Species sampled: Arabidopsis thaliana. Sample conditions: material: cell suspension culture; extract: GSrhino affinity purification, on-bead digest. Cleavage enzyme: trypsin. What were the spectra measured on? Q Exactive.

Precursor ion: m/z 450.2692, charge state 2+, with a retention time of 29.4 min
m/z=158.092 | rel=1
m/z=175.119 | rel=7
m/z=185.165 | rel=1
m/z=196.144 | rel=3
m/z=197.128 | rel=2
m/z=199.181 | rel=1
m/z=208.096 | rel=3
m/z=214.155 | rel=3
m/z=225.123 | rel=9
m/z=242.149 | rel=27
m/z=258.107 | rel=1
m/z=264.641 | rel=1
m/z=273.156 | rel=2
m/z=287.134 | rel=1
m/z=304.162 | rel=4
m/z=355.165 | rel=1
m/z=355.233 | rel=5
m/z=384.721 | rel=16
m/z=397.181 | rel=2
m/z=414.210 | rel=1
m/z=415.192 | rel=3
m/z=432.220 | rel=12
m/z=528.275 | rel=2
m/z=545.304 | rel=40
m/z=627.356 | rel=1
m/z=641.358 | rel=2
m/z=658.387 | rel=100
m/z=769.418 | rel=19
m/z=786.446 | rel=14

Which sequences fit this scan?
LQILQER, probability 0.95

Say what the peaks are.
y1-NH3+ = 158.092 | y1+ = 175.119 | a2+ = 214.155 | b2-NH3+ = 225.123 | b2+ = 242.149 | internal QE = 258.107 | y4-NH3++ = 264.641 | y4++ = 273.156 | y2-NH3+ = 287.134 | y2+ = 304.162 | b3+ = 355.233 | y6-H2O++ = 384.721 | y3-H2O+ = 414.210 | y3-NH3+ = 415.192 | y3+ = 432.220 | y4-NH3+ = 528.275 | y4+ = 545.304 | y5-NH3+ = 641.358 | y5+ = 658.387 | y6-NH3+ = 769.418 | y6+ = 786.446

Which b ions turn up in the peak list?
b2 and b3.

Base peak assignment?
The identity of the m/z 658.387 peak is y5+: the last 5 residues (ILQER), charge 1+.

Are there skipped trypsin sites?
No missed sites.